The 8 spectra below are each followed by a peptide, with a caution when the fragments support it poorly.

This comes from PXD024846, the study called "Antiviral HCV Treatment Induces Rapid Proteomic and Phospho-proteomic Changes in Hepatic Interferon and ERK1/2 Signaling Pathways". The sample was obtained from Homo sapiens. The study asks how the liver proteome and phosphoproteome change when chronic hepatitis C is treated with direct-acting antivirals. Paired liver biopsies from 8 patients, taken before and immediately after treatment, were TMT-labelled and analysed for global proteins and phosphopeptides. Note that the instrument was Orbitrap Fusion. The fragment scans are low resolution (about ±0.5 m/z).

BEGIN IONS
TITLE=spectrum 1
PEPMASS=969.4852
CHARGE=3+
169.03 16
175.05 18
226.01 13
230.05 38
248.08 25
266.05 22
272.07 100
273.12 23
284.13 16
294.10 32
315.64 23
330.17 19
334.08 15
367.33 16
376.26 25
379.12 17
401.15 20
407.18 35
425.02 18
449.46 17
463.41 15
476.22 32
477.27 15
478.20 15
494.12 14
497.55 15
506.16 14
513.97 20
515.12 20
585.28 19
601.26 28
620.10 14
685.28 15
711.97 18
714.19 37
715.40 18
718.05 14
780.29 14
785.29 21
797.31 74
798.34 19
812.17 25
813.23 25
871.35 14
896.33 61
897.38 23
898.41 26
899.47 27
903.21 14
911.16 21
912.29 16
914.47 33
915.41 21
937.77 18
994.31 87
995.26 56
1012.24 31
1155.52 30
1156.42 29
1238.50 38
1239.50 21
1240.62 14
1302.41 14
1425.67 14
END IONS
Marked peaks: y1 +R at 175.05; y2 +P at 272.07; y3 +E at 401.15; y5 +SI at 601.26; y7 +PV at 797.31; y8 +T at 898.41; y11 +GEA at 1155.52; y12 +M(+15.99) at 1302.41; y17^2 at 899.47; b5 at 812.17; b7 +VT at 1012.24; y7-NH3 at 780.29; b4-H3PO4 at 585.28; b5-H3PO4 at 714.19; b7-H3PO4 at 914.47; b7-H2O at 994.31; y7 M+1 at 798.34; b7-H3PO4 M+1 at 915.41; b7-H2O M+1 at 995.26
Assignment: (+229.16)-TNS(+79.97)AEVTPPVLSVM(+15.99)GEATPVSIEPR 80%; or (+229.16)-T(+79.97)NSAEVTPPVLSVM(+15.99)GEATPVSIEPR 20%
The fragments leave the site open.

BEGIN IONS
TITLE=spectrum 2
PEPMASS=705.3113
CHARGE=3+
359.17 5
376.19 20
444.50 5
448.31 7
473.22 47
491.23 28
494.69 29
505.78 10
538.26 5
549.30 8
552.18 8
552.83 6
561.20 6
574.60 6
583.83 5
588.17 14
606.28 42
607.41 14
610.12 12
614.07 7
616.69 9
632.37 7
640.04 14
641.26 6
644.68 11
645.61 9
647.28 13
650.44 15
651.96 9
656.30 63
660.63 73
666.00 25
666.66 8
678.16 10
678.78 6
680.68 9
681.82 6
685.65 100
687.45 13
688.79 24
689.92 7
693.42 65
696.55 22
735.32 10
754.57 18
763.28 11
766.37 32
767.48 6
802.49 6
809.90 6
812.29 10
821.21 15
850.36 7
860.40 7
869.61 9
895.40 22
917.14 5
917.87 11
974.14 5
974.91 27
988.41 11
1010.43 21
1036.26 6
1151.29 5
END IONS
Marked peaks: y1 +K(+229.16) at 376.19; y2 +D at 491.23; y3 +D at 606.28; y4 +E at 735.32; y5 +D at 850.36; y7^2 +SS(+79.97) at 552.83; y8^2 +D at 610.12; b2 +(+229.16)-EN at 473.22; b5 +PPV at 766.37; b6 +E at 895.40; b7 +D at 1010.43; b7^2 at 505.78; b8^2 +S at 549.30; y8-H3PO4^2 at 561.20; b9-H3PO4^2 at 583.83; b12-H3PO4^2 at 763.28; b12^2 or y12-H2O^2 at 812.29; y12^2 or b13-H3PO4^2 at 821.21; y3 M+1 at 607.41; b5 M+1 at 767.48
Assignment: (+229.16)-ENPPVEDSS(+79.97)DEDDK(+229.16) 70%; or (+229.16)-ENPPVEDS(+79.97)SDEDDK(+229.16) 25%
The fragments leave the site open.

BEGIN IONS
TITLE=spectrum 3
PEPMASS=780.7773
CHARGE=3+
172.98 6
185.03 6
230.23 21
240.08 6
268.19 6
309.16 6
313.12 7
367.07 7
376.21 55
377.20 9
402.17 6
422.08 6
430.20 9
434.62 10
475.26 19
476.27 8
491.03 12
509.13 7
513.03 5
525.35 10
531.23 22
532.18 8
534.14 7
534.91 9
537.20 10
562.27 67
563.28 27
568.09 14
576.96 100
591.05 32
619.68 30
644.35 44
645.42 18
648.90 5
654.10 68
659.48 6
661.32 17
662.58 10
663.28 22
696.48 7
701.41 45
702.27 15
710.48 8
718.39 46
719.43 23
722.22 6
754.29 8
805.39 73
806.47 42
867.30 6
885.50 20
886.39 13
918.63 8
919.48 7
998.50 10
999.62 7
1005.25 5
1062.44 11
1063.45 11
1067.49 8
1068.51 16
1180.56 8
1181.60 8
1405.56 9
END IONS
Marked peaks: y1 +K(+229.16) at 376.21; y2 +V at 475.26; y3 +S at 562.27; y4 +V at 661.32; y5 +G at 718.39; y6 +S at 805.39; y7 +I at 918.63; y9 +GS at 1062.44; b2 +(+229.16)-SL at 430.20; b3 +T at 531.23; b4 +L at 644.35; b5 +G at 701.41; b7 +PS at 885.50; b8 +L at 998.50; b9-H3PO4 at 1067.49; b9-H3PO4^2 at 534.14; b10-H3PO4 at 1180.56; b10-H3PO4^2 at 591.05; b11-H3PO4^2 at 619.68; b11-H2O^2 at 659.48; a2 at 402.17; y1 M+1 at 377.20; y2 M+1 at 476.27; b3 M+1 at 532.18; y3 M+1 at 563.28; b4 M+1 at 645.42; b5 M+1 at 702.27; y6 M+1 at 806.47; b7 M+1 at 886.39; b8 M+1 at 999.62
Assignment: (+229.16)-SLTLGPSLS(+79.97)LGSISGVSVK(+229.16) 90%; or (+229.16)-SLTLGPS(+79.97)LSLGSISGVSVK(+229.16) 5%
The fragments leave the site open.

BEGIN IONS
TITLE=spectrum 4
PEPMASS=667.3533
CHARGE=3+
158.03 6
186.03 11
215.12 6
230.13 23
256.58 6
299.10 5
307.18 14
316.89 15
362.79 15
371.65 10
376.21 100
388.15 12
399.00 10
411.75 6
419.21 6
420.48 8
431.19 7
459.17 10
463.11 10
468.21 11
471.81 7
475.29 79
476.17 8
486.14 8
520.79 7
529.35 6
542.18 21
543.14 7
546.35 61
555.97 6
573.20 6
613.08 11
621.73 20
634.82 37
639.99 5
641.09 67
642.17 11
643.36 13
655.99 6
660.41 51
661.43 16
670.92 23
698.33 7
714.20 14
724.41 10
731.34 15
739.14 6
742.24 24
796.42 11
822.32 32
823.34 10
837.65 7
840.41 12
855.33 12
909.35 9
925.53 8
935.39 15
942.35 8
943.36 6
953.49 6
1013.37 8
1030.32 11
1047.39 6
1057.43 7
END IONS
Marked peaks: y1 +K(+229.16) at 376.21; y2 +V at 475.29; y3 +A at 546.35; y4 +N at 660.41; y5 +A at 731.34; y8 +SDN at 1047.39; b2 +(+229.16)-TQ at 459.17; b2^2 at 230.13; b5 +T(+79.97)VT at 840.41; b6 +I at 953.49; b7^2 +S at 520.79; b10^2 +DNA at 670.92; y4-NH3 at 643.36; b3-H3PO4 at 542.18; b5-H2O at 822.32; b6-H2O at 935.39; b10-H3PO4^2 at 621.73; b12-H3PO4^2 at 714.20; a2 at 431.19; parent-H3PO4^3 at 634.82; y2 M+1 at 476.17; b3-H3PO4 M+1 at 543.14; y4 M+1 at 661.43
Assignment: (+229.16)-TQT(+79.97)VTISDNANAVK(+229.16) 90%; or (+229.16)-T(+79.97)QTVTISDNANAVK(+229.16) 5%
The fragments leave the site open.

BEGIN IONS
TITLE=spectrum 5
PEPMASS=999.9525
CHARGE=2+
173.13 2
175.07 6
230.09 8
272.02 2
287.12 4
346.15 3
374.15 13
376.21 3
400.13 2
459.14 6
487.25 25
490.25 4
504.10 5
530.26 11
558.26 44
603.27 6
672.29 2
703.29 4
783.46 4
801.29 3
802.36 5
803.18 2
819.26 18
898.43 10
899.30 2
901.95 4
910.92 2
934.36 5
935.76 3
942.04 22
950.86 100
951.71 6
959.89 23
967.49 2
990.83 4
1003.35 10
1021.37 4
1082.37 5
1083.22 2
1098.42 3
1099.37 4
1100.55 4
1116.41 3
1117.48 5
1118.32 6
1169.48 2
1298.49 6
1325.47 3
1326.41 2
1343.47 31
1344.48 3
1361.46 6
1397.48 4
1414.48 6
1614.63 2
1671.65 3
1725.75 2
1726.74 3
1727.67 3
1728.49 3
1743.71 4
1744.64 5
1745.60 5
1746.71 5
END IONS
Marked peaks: y1 +R at 175.07; y4 +SQN at 504.10; y5 +V at 603.27; y7 +SE at 819.26; y8 +D at 934.36; b1 +(+229.16)-G at 287.12; b2 +S at 374.15; b3 +L at 487.25; b4 +A at 558.26; b6 +PQ at 783.46; b7 +D at 898.43; y2-NH3 at 272.02; y3-NH3 at 400.13; y7-H2O at 801.29; y7-NH3 at 802.36; y9-H3PO4 at 1003.35; y10-H3PO4 at 1118.32; y12-H3PO4 at 1343.47; y12-H3PO4^2 at 672.29; y13-H3PO4 at 1414.48; y15-H3PO4 at 1614.63; b8-H3PO4 at 967.49; b9-H3PO4 at 1082.37; b10-H3PO4 at 1169.48; b11-H3PO4 at 1298.49; b12-H3PO4 at 1397.48; b15-H3PO4 at 1726.74; a2 at 346.15; a4 at 530.26; parent-H3PO4^2 at 950.86; y7-NH3 M+1 at 803.18; b7 M+1 at 899.30; b9-H3PO4 M+1 at 1083.22; b15-H3PO4 M+1 at 1727.67
Assignment: (+229.16)-GSLAPQDS(+79.97)DSEVSQNR 90%; or (+229.16)-GSLAPQDSDS(+79.97)EVSQNR 5%
The fragments leave the site open.

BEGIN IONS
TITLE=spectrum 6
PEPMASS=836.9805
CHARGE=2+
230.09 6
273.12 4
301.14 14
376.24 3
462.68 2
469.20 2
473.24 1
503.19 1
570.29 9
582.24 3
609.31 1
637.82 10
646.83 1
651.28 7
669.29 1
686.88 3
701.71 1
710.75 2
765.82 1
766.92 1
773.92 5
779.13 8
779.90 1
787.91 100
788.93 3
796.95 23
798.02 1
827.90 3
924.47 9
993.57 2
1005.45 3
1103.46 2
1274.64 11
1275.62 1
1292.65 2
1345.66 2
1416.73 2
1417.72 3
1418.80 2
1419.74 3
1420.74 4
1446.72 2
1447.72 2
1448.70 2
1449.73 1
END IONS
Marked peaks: y1 +K(+229.16) at 376.24; y2 +P at 473.24; y3 +P at 570.29; y6 +PTR at 924.47; y10^2 at 686.88; b1 +(+229.16)-A at 301.14; b3 +PA at 469.20; b4 +L at 582.24; b8 at 1103.46; y7-H3PO4 at 993.57; y10-H3PO4 at 1274.64; y10-H3PO4^2 at 637.82; b5-H3PO4 at 651.28; b8-H3PO4 at 1005.45; a1 at 273.12; parent-H3PO4^2 at 787.91; parent-H2O^2 at 827.90
Assignment: (+229.16)-APALS(+79.97)PTRPPK(+229.16) 99%

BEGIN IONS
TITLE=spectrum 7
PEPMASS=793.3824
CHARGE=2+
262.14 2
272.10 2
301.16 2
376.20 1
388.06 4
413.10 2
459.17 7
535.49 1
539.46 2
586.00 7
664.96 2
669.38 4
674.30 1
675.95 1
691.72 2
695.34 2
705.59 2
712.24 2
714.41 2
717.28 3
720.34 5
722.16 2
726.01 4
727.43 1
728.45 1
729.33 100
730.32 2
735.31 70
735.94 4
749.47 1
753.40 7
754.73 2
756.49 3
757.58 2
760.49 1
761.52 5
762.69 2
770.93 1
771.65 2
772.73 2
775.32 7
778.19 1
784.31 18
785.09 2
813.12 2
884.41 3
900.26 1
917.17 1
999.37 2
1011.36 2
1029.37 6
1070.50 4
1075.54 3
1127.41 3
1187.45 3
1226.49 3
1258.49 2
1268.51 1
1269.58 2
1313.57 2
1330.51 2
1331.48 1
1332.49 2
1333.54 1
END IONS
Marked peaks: y9 at 1127.41; b2 +(+229.16)-AS at 388.06; b3 +A at 459.17; b5 +PI at 669.38; b6 +S at 756.49; b7 +Q at 884.41; b8 +W at 1070.50; y9-H3PO4 at 1029.37; y11-H3PO4 at 1187.45; b10-H3PO4 at 1226.49; b11-H3PO4 at 1313.57; parent-H2O^2 at 784.31
Assignment: (+229.16)-ASAPISQWSS(+79.97)SR 50%; or (+229.16)-ASAPISQWS(+79.97)SSR 45%
The fragments leave the site open.

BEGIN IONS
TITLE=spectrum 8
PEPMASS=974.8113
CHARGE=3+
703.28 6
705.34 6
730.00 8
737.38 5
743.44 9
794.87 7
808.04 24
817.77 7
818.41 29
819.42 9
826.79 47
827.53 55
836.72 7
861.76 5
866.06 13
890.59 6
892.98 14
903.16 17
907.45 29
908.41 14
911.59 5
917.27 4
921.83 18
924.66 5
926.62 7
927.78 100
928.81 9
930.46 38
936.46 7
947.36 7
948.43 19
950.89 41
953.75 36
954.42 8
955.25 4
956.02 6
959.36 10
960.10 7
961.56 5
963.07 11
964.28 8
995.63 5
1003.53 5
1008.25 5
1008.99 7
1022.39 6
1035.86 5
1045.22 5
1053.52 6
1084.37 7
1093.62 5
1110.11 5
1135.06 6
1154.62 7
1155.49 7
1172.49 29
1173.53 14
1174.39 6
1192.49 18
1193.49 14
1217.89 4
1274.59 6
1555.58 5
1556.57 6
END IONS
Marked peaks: y6 at 703.28; y8 +GF at 907.45; y9 +D at 1022.39; y11 +GL at 1192.49; y13^2 +HE at 730.00; y14 +P at 1555.58; y15^2 +P at 826.79; b4 at 705.34; b5 +L at 818.41; b13^2 at 866.06; b15^2 +GL at 950.89; b21^2 at 1274.59; b9-H3PO4 at 1172.49; b16-H3PO4^2 at 959.36; b5 M+1 at 819.42; y8 M+1 at 908.41; b9-H3PO4 M+1 at 1173.53; y11 M+1 at 1193.49
Assignment: (+229.16)-AQLYLPSTS(+79.97)PPHEGLDGFAQELSR 70%; or (+229.16)-AQLYLPS(+79.97)TSPPHEGLDGFAQELSR 20%; or (+229.16)-AQLYLPST(+79.97)SPPHEGLDGFAQELSR 10%
The fragments leave the site open.